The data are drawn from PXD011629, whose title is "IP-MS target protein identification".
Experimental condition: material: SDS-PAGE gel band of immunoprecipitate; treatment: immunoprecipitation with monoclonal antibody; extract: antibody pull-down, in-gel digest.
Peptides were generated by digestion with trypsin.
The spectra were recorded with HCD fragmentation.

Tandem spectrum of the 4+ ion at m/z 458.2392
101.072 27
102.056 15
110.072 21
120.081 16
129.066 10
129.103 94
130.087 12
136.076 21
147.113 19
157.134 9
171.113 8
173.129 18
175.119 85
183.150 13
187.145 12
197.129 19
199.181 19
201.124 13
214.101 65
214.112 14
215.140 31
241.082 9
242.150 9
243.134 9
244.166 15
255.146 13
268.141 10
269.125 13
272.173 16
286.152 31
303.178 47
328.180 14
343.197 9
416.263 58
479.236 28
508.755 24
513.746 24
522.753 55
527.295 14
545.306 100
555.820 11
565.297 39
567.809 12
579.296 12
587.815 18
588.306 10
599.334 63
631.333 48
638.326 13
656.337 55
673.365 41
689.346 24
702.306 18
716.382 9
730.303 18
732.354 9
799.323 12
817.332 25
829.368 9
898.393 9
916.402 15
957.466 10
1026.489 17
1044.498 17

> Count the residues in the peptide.
15 residues long.

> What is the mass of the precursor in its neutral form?
1828.928 Da, from (m/z − 1.00728) × 4.

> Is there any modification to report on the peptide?
No, there is none to report.

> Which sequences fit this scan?
KVDAREEESIQEIQR - 99%

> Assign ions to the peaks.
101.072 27 Imm-Q
102.056 15 Imm-E
110.072 21 unknown
120.081 16 unknown
129.066 10 unknown
129.103 94 unknown
130.087 12 unknown
136.076 21 unknown
147.113 19 unknown
157.134 9 unknown
171.113 8 unknown
173.129 18 unknown
175.119 85 y1
183.150 13 unknown
187.145 12 unknown
197.129 19 unknown
199.181 19 unknown
201.124 13 unknown
214.101 65 unknown
214.112 14 unknown
215.140 31 unknown
241.082 9 unknown
242.150 9 unknown
243.134 9 unknown
244.166 15 unknown
255.146 13 unknown
268.141 10 unknown
269.125 13 unknown
272.173 16 unknown
286.152 31 y2-NH3
303.178 47 y2
328.180 14 y5-H2O++
343.197 9 b3
416.263 58 y3
479.236 28 b8++
508.755 24 unknown
513.746 24 b9-H2O++
522.753 55 b9++
527.295 14 y4-H2O
545.306 100 y4
555.820 11 unknown
565.297 39 unknown
567.809 12 unknown
579.296 12 b10++
587.815 18 unknown
588.306 10 unknown
599.334 63 unknown
631.333 48 unknown
638.326 13 unknown
656.337 55 y5-NH3
673.365 41 y5
689.346 24 unknown
702.306 18 unknown
716.382 9 unknown
730.303 18 unknown
732.354 9 unknown
799.323 12 unknown
817.332 25 unknown
829.368 9 unknown
898.393 9 unknown
916.402 15 unknown
957.466 10 b8
1026.489 17 b9-H2O
1044.498 17 b9

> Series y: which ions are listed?
y1, y2, y3, y4 and y5.